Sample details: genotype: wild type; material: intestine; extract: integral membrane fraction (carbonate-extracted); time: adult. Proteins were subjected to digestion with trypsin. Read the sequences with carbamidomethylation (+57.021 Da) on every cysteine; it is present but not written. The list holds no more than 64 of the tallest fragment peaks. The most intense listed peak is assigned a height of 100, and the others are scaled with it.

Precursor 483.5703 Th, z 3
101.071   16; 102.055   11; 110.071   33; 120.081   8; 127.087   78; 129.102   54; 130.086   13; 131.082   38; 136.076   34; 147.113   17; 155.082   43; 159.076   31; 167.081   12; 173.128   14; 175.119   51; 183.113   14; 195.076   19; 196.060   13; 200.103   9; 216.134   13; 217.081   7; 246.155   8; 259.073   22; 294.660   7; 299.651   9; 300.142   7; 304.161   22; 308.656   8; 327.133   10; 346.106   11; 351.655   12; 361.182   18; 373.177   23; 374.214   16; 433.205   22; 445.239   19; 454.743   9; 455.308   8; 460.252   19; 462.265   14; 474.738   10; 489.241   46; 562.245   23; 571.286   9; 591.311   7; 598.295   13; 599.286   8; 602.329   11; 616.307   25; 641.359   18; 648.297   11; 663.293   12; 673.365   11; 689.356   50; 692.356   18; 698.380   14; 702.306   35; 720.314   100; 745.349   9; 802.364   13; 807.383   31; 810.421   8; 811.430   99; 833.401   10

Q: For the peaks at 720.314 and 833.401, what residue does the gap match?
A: Here the gap is 113.087, a match for leucine or isoleucine (L/I) with its residue mass of 113.084.

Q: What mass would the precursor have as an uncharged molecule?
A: Multiplying (m/z − 1.00728) by 3 gives a neutral mass of 1447.689 Da.

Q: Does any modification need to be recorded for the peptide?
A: No, there is none to report.

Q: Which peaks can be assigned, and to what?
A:
175.12,y1 +R
304.16,y2 +E
433.21,y3 +E
562.25,y4 +E
663.29,y5 +T
720.31,y6 +G
833.40,y7 +L
216.13,b2 +SK
616.31,b6
308.66,b6^2
702.31,y6-H2O
351.66,y6-H2O^2
598.30,b6-H2O
599.29,b6-NH3
299.65,b6-H2O^2
300.14,b6-NH3^2
101.07,imm(Q)
102.06,imm(E)

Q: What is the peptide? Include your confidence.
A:
  SKAQNSLGTEEER [very strong, 99%]
Another precursor seems to contribute: EM[Oxidation]SIDQAR [z=2] - y2 246.16, y3 374.21, y4 489.24, y5 602.33, y6 689.36